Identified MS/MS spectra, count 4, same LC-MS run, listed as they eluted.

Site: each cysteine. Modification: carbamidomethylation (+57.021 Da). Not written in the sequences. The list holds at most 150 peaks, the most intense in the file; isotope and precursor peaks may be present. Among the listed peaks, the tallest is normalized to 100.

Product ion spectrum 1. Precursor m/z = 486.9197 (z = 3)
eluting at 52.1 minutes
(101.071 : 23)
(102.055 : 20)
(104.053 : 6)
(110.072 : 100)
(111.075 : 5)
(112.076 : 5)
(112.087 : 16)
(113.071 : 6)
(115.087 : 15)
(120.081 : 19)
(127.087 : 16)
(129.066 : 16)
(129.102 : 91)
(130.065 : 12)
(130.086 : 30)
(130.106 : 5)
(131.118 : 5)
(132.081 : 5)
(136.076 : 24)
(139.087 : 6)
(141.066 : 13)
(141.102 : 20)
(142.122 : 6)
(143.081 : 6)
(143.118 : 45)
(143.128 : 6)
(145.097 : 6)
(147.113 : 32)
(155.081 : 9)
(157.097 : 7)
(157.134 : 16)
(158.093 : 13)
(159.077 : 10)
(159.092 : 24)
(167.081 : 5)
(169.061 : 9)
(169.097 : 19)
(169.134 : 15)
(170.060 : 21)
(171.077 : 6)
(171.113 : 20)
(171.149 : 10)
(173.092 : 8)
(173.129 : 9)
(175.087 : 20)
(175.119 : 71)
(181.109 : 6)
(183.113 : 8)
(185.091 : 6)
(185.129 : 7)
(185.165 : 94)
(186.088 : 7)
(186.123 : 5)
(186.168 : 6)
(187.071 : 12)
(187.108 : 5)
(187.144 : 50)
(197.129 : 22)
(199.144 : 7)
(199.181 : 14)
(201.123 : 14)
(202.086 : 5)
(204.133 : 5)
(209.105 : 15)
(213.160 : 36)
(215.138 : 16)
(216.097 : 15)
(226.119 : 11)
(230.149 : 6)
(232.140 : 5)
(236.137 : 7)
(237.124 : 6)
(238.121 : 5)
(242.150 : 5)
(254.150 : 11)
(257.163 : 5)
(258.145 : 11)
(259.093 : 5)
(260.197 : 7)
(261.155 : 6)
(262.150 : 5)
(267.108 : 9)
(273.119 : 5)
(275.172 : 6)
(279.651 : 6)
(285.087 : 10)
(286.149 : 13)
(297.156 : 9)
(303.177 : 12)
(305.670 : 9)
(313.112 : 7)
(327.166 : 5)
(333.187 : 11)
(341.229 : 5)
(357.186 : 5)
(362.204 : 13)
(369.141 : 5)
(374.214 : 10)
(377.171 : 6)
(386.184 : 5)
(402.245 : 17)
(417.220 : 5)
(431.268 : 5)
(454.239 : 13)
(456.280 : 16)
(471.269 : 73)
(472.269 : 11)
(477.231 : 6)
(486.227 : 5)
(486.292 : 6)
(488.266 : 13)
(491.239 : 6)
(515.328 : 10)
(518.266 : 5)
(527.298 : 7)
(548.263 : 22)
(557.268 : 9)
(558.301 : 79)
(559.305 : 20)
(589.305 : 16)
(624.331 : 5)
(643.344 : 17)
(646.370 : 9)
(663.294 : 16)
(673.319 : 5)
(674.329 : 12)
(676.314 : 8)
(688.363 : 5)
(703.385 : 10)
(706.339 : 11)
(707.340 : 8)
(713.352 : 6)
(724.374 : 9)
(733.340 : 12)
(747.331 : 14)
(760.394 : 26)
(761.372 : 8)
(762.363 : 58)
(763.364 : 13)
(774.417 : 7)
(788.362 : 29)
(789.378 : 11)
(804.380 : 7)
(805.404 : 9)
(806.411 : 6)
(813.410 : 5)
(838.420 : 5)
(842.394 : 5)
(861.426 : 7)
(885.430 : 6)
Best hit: ALRGEM(+15.99)NLSPAQR (confidence 99%)
Assigned peaks: imm Q = 101.071 | imm E = 102.055 | imm M = 104.053 | imm R-17 = 112.087 | a2 = 157.134 | y1-17 = 158.093 | y1 = 175.119 | b2 = 185.129 | y4(2+) = 236.137 | y5(2+) = 279.651 | y2-17 = 286.149 | int. PAQ = 297.156 | y2 = 303.177 | b3 = 341.229 | y3-17 = 357.186 | y3 = 374.214 | y4-17 = 454.239 | y4 = 471.269 | y4 M+1 = 472.269 | b5 = 527.298 | y5 = 558.301 | y5 M+1 = 559.305 | b6 = 674.329 | b7-64 = 724.374
Likely co-fragmented peptide: LVVDADSQK, 2+, precursor 487.76. Ions: y1 = 147.113 | b2 = 213.160 | y2 = 275.172 | y3 = 362.204 | y4 = 477.231 | y6 = 663.294 | y7 = 762.363 | y8 = 861.426

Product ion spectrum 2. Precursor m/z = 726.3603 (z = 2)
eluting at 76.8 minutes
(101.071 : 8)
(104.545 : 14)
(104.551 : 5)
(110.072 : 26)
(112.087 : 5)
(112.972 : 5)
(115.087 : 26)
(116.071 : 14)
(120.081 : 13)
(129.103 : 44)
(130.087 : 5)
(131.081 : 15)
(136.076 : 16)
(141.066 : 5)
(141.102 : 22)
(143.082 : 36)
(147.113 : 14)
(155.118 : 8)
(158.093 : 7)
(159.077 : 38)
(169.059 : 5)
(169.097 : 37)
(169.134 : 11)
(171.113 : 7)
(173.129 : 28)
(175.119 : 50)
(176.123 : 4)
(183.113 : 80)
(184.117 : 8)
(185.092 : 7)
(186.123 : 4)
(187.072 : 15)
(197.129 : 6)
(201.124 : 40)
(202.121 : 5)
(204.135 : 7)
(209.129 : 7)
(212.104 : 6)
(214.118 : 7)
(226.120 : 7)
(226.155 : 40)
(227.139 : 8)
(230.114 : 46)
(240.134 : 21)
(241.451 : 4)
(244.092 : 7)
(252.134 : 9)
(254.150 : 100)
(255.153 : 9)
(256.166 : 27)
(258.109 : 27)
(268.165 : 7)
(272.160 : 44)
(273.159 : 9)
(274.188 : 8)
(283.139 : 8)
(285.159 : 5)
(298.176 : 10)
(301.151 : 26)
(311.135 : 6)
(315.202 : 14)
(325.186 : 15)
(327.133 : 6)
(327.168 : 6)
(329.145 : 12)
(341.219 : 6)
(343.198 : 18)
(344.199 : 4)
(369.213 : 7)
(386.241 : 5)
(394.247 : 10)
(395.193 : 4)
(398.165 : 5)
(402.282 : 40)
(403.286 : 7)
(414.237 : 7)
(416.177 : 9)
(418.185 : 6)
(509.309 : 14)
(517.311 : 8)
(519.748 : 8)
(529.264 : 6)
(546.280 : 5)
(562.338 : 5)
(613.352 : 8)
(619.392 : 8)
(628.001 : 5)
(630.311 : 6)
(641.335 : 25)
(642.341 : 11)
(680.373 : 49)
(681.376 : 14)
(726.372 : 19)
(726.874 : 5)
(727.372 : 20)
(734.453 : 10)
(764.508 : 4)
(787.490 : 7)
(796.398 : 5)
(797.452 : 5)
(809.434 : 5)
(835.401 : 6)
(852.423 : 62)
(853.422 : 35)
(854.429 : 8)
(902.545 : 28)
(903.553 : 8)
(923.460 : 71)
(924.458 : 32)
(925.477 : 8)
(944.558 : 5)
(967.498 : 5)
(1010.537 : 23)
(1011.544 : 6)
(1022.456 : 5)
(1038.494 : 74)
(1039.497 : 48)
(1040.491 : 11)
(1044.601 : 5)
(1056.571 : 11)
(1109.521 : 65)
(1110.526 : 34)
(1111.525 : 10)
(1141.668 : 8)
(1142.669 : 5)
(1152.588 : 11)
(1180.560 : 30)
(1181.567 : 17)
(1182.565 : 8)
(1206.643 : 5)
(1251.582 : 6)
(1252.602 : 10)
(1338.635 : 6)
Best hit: LSAAADAGDYDKVR (confidence 99%)
Assigned peaks: imm R-17 = 112.087 | int. AA-28 = 115.087 | int. SA-28 = 131.081 | imm Y = 136.076 | int. SA-18 = 141.066 | int. AA = 143.082 | y1-17 = 158.093 | int. SA = 159.077 | a2 = 173.129 | y1 = 175.119 | y1 M+1 = 176.123 | b2-18 = 183.113 | b2-18 M+1 = 184.117 | int. AD = 187.072 | b2 = 201.124 | int. SAA-18 = 212.104 | int. AAA = 214.118 | int. SAA = 230.114 | int. DAG = 244.092 | b3-18 = 254.150 | b3-18 M+1 = 255.153 | int. AAD = 258.109 | b3 = 272.160 | y2 = 274.188 | int. SAAA = 301.151 | a4 = 315.202 | b4-18 = 325.186 | int. AAAD = 329.145 | b4 = 343.198 | b4 M+1 = 344.199 | a5 = 386.241 | y3 = 402.282 | y3 M+1 = 403.286 | b5 = 414.237 | y4 = 517.311 | y9(2+) = 519.748 | b6 = 529.264 | y5 = 680.373 | y5 M+1 = 681.376 | y7-17 = 835.401 | y7 = 852.423 | y7 M+1 = 853.422 | y7 M+2 = 854.429 | y8 = 923.460 | y8 M+1 = 924.458 | y9 = 1038.494 | y9 M+1 = 1039.497 | y9 M+2 = 1040.491 | y10 = 1109.521 | y10 M+1 = 1110.526 | y10 M+2 = 1111.525 | y11 = 1180.560 | y11 M+1 = 1181.567 | y11 M+2 = 1182.565 | y12 = 1251.582 | y13 = 1338.635
Likely co-fragmented peptide: IRGDAGAPATGAPAAPAPKPAPKP, 3+, precursor 727.07. Ions: y1 = 116.071 | y3 = 341.219 | y5 = 509.309 | b7 = 641.335 | y7 = 734.453 | y9 = 902.545 | b11 = 967.498 | y12 = 1141.668

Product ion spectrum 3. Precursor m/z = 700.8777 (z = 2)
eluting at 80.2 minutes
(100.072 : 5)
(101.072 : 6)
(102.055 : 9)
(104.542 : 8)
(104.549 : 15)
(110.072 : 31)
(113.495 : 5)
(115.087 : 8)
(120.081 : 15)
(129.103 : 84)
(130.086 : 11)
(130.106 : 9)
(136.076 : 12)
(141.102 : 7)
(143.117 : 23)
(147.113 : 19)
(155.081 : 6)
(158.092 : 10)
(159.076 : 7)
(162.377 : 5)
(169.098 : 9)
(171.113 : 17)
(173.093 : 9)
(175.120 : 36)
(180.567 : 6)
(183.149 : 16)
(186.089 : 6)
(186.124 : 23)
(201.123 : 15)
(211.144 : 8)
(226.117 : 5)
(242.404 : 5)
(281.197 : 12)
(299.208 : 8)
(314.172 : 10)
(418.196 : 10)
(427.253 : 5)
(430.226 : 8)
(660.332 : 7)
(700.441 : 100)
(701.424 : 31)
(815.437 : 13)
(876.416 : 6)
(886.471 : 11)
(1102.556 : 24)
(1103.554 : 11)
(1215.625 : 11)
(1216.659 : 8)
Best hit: GKLSEADAQAALAR (confidence 90%)
Assigned peaks: imm Q = 101.072 | imm E = 102.055 | y1-17 = 158.092 | b2-17 = 169.098 | y1 = 175.120 | b2 = 186.124 | b3-18 = 281.197 | b3 = 299.208 | y8 = 815.437 | y9 = 886.471 | y11 = 1102.556 | y11 M+1 = 1103.554 | y12 = 1215.625

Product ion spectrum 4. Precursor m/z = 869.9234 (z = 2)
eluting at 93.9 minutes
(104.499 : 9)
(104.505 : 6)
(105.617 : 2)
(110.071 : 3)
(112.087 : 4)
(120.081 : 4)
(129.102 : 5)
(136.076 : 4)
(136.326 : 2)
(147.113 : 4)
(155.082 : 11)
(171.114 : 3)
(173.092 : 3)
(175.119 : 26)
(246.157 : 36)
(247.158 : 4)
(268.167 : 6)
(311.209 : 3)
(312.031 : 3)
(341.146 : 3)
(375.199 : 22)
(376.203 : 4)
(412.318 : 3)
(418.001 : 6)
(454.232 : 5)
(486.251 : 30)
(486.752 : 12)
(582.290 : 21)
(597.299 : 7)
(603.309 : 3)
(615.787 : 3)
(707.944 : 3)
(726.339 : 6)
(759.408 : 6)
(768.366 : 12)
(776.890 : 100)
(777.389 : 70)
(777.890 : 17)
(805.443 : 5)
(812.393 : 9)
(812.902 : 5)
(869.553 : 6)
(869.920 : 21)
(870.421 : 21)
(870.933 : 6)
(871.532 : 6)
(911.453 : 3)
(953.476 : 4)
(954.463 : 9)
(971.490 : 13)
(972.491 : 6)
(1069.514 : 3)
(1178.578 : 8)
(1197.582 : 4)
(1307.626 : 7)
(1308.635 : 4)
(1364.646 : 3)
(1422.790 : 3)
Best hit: ADPGLAQDPDRIDEAR (confidence 99%)
Assigned peaks: imm R-17 = 112.087 | int. PG = 155.082 | int. GL = 171.114 | y1 = 175.119 | y2 = 246.157 | y2 M+1 = 247.158 | int. PGL = 268.167 | b4 = 341.146 | y3 = 375.199 | y3 M+1 = 376.203 | b5 = 454.232 | y8(2+) = 486.251 | y8(2+) M+1 = 486.752 | int. PGLAQD = 582.290 | int. PDRID = 597.299 | y5 = 603.309 | int. PDRIDE = 726.339 | y6 = 759.408 | y14(2+) = 776.890 | y14(2+) M+1 = 777.389 | y14(2+) M+2 = 777.890 | p(2+) = 869.920 | p(2+) M+1 = 870.421 | y8-18 = 953.476 | y8-17 = 954.463 | y8 = 971.490 | y8 M+1 = 972.491 | b13 = 1364.646

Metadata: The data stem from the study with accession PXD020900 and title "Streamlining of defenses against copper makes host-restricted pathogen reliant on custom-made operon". The sample was prepared from Bordetella bronchiseptica. Sample details: material: cells; medium: Stainer-Scholte medium. Enzyme used for proteolysis: trypsin. Instrument used: Q Exactive.